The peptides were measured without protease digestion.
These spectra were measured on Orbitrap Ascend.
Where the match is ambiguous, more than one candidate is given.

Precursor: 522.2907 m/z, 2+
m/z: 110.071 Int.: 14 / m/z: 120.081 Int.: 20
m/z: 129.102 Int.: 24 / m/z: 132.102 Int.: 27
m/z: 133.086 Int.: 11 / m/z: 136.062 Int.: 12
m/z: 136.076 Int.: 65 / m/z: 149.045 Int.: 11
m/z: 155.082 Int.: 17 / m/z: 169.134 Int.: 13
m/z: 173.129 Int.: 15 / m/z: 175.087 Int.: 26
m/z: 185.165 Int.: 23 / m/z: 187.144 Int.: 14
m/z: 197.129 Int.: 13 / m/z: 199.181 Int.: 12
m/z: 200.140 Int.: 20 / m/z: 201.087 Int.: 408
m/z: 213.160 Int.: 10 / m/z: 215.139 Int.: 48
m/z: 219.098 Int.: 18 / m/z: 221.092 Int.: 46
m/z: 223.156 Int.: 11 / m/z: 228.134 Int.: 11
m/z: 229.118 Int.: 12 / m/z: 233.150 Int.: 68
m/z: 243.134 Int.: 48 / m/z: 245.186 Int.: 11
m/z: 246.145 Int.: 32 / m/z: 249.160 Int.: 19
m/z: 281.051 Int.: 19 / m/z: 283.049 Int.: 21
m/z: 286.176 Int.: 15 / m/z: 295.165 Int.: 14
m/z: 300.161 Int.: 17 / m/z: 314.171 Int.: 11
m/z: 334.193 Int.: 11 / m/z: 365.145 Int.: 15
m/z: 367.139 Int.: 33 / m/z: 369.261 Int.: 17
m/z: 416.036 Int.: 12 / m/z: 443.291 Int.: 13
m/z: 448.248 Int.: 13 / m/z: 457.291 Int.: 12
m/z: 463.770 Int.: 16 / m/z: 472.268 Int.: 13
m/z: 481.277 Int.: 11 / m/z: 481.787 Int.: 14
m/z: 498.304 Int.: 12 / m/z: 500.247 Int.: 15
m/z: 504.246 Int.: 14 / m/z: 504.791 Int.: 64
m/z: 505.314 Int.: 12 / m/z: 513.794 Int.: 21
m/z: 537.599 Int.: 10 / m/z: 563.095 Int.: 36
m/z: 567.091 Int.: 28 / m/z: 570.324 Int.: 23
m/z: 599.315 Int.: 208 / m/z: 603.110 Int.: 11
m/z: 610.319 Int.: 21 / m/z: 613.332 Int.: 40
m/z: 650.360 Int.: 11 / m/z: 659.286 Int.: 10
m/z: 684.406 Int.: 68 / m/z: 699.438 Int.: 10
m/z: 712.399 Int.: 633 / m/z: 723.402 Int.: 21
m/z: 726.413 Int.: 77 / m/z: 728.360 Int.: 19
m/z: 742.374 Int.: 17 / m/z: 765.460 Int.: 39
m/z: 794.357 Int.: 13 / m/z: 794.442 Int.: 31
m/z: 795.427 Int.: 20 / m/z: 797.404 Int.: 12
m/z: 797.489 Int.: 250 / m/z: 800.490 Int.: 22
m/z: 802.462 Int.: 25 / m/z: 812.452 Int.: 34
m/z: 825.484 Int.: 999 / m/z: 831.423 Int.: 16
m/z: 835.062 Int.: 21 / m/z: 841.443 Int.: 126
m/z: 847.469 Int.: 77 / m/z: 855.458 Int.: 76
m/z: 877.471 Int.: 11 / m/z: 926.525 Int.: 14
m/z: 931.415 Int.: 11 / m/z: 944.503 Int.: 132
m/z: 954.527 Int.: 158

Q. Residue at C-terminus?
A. A, that is, alanine.

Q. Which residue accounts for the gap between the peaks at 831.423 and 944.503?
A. The match is leucine or isoleucine (L/I): gap 113.080, residue mass 113.084.

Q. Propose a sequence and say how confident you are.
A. VLRDDLLEA
Reliability: 99%

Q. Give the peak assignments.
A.
825.484 b7
712.399 b6
201.087 y2-H2O
797.489 a7
599.315 b5
954.527 b8
944.503 y8
684.406 a6
243.134 int. LE
215.139 int. LE-CO
185.165 a2
219.098 y2
369.261 b3
300.161 b5++
831.423 y7
500.247 int. LRDD
926.525 a8
229.118 int. DL
314.171 y3-H2O
213.160 b2

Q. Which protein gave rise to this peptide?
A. Rho GTPase-activating protein 45 (ARHGAP45, Q92619), residues 137 to 145.

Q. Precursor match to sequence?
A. Error in ppm: +0.9 (calculated m/z 522.2902).

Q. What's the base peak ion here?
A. The annotation at m/z 825.484 is b7, which stands for the first 7 residues (VLRDDLL), charge 1+.